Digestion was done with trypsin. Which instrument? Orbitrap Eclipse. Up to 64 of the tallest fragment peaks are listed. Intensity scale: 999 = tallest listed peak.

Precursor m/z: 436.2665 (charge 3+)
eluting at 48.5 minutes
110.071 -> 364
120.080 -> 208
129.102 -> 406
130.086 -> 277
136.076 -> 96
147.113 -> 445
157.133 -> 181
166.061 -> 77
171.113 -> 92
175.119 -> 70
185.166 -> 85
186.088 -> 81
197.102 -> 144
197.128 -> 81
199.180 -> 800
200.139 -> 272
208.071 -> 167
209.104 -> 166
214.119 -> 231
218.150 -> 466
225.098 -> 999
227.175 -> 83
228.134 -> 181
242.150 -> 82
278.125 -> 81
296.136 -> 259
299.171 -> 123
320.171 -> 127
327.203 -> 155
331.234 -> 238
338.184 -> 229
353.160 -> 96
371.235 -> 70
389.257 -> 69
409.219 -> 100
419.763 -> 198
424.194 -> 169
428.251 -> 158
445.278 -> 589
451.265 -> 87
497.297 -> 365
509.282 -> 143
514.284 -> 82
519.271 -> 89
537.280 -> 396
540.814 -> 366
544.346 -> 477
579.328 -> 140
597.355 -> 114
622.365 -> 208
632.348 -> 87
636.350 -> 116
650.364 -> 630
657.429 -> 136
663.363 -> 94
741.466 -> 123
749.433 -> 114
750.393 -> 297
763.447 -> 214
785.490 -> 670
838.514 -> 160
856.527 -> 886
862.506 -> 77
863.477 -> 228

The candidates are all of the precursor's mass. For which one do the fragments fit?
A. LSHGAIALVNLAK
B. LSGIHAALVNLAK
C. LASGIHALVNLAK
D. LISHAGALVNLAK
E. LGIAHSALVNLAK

LISHAGALVNLAK, candidate D. b and y ions matched: 12 for A, 12 for B, 11 for C, 17 for D and 12 for E.

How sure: 0.99
Peak labels: 110.07 (imm(H)) | 129.10 (y1-H2O) | 130.09 (y1-NH3) | 147.11 (y1) | 197.10 (SH-CO internal) | 199.18 (a2) | 200.14 (y2-H2O) | 209.10 (HA internal) | 214.12 (VN internal) | 218.15 (y2) | 225.10 (SH internal) | 227.18 (b2) | 228.13 (NL internal) | 242.15 (GAL internal) | 278.13 (SHA-H2O internal) | 296.14 (SHA internal) | 299.17 (NLA internal) | 320.17 (ISH-H2O internal) | 327.20 (LVN internal) | 331.23 (y3) | 338.18 (ISH internal) | 353.16 (SHAG internal) | 409.22 (ISHA internal) | 428.25 (y4-NH3) | 445.28 (y4) | 451.27 (b4) | 497.30 (y10++) | 540.81 (y11++) | 544.35 (y5) | 579.33 (b6) | 597.36 (y12++) | 622.37 (a7) | 632.35 (b7-H2O) | 650.36 (b7) | 657.43 (y6) | 763.45 (b8) | 785.49 (y8) | 856.53 (y9) | 862.51 (b9)